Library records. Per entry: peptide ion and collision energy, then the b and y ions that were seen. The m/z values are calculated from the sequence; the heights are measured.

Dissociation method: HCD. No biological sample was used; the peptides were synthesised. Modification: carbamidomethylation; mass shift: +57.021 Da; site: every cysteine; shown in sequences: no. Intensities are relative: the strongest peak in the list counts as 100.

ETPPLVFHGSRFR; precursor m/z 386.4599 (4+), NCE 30
175.119 10 y1+
231.098 2 b2+
253.805 11 y6+++
302.828 5 y7+++
311.675 17 y5++
322.187 3 y2+
328.150 30 b3+
335.851 1 y8+++
380.204 62 y6++
405.896 16 y10+++
425.203 4 b4+
453.738 100 y7++
503.272 67 y8++
538.287 15 b5+
559.815 32 y9++
565.320 2 y4+
608.341 26 y10++
622.342 8 y5+
637.356 2 b6+
759.401 2 y6+

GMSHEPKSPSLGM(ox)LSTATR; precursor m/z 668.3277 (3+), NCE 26
413.160 17 b4+
448.251 17 y4+
535.283 67 y5+
542.203 67 b5+
575.300 50 y11++
576.279 50 b11++
648.367 50 y6+
678.308 67 b13++
731.390 100 y14++
734.850 33 b14++
795.403 17 y7+
795.911 17 y15++
852.424 67 y8+
854.383 17 b8+

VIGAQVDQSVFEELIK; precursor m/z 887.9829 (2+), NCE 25
147.113 9 y1+
213.160 19 b2+
260.197 8 y2+
270.181 20 b3+
341.218 17 b4+
373.281 9 y3+
469.277 25 b5+
502.324 11 y4+
568.345 21 b6+
631.366 9 y5+
683.372 9 b7+
717.877 13 y12++
753.396 7 y13++
778.435 27 y6+
781.907 19 y14++
811.431 6 b8+
838.449 19 y15++
877.503 12 y7+
898.463 3 b9+
964.535 33 y8+
997.531 5 b10+
1092.594 23 y9+
1144.600 2 b11+
1207.620 100 y10+
1273.642 2 b12+
1306.689 66 y11+
1402.685 5 b13+
1434.747 31 y12+
1505.785 4 y13+
1515.769 2 b14+
1562.806 39 y14+
1628.853 2 b15+

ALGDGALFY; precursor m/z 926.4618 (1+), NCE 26
185.128 4 b2+
242.150 14 b3+
329.150 15 y2+
357.177 23 b4+
414.198 29 b5+
442.234 9 y3+
485.235 100 b6+
513.271 2 y4+
598.320 85 b7+
685.319 1 y6+
742.341 11 y7+
745.388 45 b8+
855.425 1 y8+

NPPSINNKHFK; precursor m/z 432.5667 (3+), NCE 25
147.113 2 y1+
212.103 6 b2+
294.181 4 y2+
431.240 4 y3+
433.230 14 b8++
450.756 2 y7++
494.272 11 y8++
542.799 100 y9++
591.325 19 y10++
787.421 2 y6+
900.505 1 y7+
987.537 1 y8+

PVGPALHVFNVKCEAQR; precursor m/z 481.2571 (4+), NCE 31
175.119 30 y1+
197.128 24 b2+
254.150 8 b3+
303.178 4 y2+
332.148 8 y5++
336.695 18 b7++
374.215 16 y3+
386.229 10 b8++
396.195 14 y6++
422.240 11 b5+
445.729 4 y7++
459.763 3 b9++
463.235 19 y11+++
473.924 3 b13+++
500.930 5 y12+++
502.751 12 y8++
503.257 35 y4+
516.785 18 b10++
524.609 4 y13+++
535.324 18 b6+
556.959 45 y14+++
566.319 6 b11++
575.967 85 y15+++
576.285 100 y9++
583.303 4 b16+++
608.989 16 y16+++
625.819 38 y10++
663.288 95 y5+
672.383 12 b7+
694.349 56 y11++
750.891 19 y12++
786.409 21 y13++
791.383 29 y6+
834.936 6 y14++
863.446 10 y15++
890.451 7 y7+
1004.494 8 y8+
1032.562 4 b10+
1151.563 8 y9+
1250.631 5 y10+

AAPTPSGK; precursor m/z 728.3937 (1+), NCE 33
204.134 7 y2+
240.134 4 b3+
291.166 7 y3+
341.182 3 b4+
388.219 100 y4+
489.267 6 y5+
582.288 1 b7+
586.320 41 y6+
657.357 6 y7+

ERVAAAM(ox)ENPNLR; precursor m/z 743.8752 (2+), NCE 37
175.119 98 y1+
286.151 71 b2+
288.203 22 y2+
385.219 27 b3+
456.257 31 b4+
499.299 84 y4+
527.294 20 b5+
598.331 27 b6+
613.342 100 y5+
679.354 27 y12++
742.384 45 y6+
745.366 6 b7+
874.409 18 b8+
960.457 24 y8+
988.452 37 b9+
1031.494 10 y9+
1102.531 16 y10+
1201.599 6 y11+